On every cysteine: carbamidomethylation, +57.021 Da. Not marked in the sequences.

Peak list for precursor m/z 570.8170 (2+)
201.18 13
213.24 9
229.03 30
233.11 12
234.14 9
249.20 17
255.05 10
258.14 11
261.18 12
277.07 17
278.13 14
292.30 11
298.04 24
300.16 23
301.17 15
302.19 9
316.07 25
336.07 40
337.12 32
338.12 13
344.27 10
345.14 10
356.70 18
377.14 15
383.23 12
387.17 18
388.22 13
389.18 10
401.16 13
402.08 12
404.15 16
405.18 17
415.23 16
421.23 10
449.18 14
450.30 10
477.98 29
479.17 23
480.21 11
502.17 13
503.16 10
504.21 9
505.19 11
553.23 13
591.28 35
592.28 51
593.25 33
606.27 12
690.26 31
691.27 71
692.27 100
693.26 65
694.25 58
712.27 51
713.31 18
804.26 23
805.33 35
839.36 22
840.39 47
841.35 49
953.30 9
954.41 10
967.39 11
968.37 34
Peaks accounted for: [(415.23, "y4"), (502.17, "y5 +S"), (712.27, "y7 +PL"), (356.70, "y7^2"), (229.03, "b2 +LD"), (316.07, "b3 +S"), (300.16, "y3-H2O"), (298.04, "b3-H2O"), (805.33, "b8-H2O"), (201.18, "a2"), (401.16, "a4"), (713.31, "y7+i")]
Top hit: LDSLPLSPNGK (fairly confident, 95%)
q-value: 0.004; Precursor neutral mass: 1139.619 Da; Residues the ladder does not order: L1-D2, P5-L6, P8-K11

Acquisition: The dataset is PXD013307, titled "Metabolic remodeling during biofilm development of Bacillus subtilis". The sample was prepared from Bacillus subtilis subsp. subtilis NCIB 3610 = ATCC 6051 = DSM 10. Sample details: strain: NCIB 3610; material: pellicle biofilm cells; time: 28 h. Enzyme used for proteolysis: trypsin. Which fragmentation method? HCD. Fragments were measured at unit resolution, so match them within 0.5 m/z.